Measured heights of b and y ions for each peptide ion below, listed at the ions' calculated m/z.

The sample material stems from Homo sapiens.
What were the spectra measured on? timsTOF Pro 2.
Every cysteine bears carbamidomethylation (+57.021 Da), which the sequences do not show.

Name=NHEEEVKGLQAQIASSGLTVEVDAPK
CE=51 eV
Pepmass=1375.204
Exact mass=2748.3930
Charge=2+
#1 315.20:100 "y(3)"
#2 430.23:66 "y(4)"
#3 738.31:19 "b(6)"
#4 757.41:42 "y(7)"
#5 866.40:89 "b(7)"
#6 1273.66:45 "y(13)"
#7 1547.78:42 "b(14)"
END

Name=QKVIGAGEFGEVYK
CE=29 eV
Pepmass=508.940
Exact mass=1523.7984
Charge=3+
#1 257.16:38 "b(2)"
#2 310.18:49 "y(2)"
#3 371.69:100 "y(6)^2"
#4 409.24:14 "y(3)"
#5 595.31:49 "y(5)"
#6 742.38:82 "y(6)"
#7 783.44:38 "b(8)"
#8 928.44:14 "y(8)"
END

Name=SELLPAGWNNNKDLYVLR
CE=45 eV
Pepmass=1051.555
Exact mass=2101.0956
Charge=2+
#1 330.17:96 "b(3)"
#2 443.25:67 "b(4)"
#3 663.42:100 "y(5)"
#4 1020.58:33 "y(8)"
#5 1082.53:32 "b(10)"
#6 1248.67:65 "y(10)"
#7 1552.78:12 "b(14)"
#8 1562.81:29 "y(13)"
END

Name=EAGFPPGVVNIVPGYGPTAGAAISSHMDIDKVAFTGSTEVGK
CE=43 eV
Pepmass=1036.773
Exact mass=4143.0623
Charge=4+
#1 405.18:89 "b(4)"
#2 620.33:38 "y(6)"
#3 677.35:41 "y(7)"
#4 755.37:63 "b(8)"
#5 854.44:53 "b(9)"
#6 925.46:51 "y(9)"
#7 968.48:18 "b(10)"
#8 996.50:14 "y(10)"
#9 1004.99:93 "y(19)^2"
#10 1061.53:29 "y(20)^2"
#11 1081.57:14 "b(11)"
#12 1097.05:44 "y(21)^2"
#13 1161.08:100 "y(23)^2"
#14 1180.64:29 "b(12)"
#15 1196.59:14 "y(24)^2"
#16 1295.64:33 "y(26)^2"
#17 1324.16:96 "y(27)^2"
#18 1451.77:15 "y(14)"
#19 1482.72:30 "y(30)^2"
#20 1497.77:30 "b(15)"
END

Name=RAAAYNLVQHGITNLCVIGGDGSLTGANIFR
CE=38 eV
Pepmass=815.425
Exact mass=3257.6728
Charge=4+
#1 322.19:18 "y(2)"
#2 430.24:63 "b(8)^2"
#3 435.27:15 "y(3)"
#4 446.26:17 "y(8)^2"
#5 518.28:18 "y(10)^2"
#6 549.31:26 "y(4)"
#7 562.80:55 "b(10)^2"
#8 591.31:71 "b(11)^2"
#9 620.35:27 "y(5)"
#10 647.33:8 "b(6)"
#11 677.37:10 "y(6)"
#12 698.38:18 "b(13)^2"
#13 755.40:8 "b(14)^2"
#14 778.42:50 "y(7)"
#15 811.94:32 "b(15)^2"
#16 891.50:25 "y(8)"
#17 891.96:100 "b(16)^2"
#18 932.47:56 "y(18)^2"
#19 941.49:24 "b(17)^2"
#20 978.54:34 "y(9)"
#21 998.03:32 "b(18)^2"
#22 1026.54:44 "b(19)^2"
#23 1035.56:19 "y(10)"
#24 1068.05:16 "y(21)^2"
#25 1124.60:8 "b(10)"
#26 1150.59:30 "y(11)"
#27 1181.62:50 "b(11)"
#28 1207.61:11 "y(12)"
#29 1294.70:44 "b(12)"
#30 1355.69:17 "b(27)^2"
#31 1363.71:18 "y(26)^2"
#32 1377.71:8 "y(14)"
END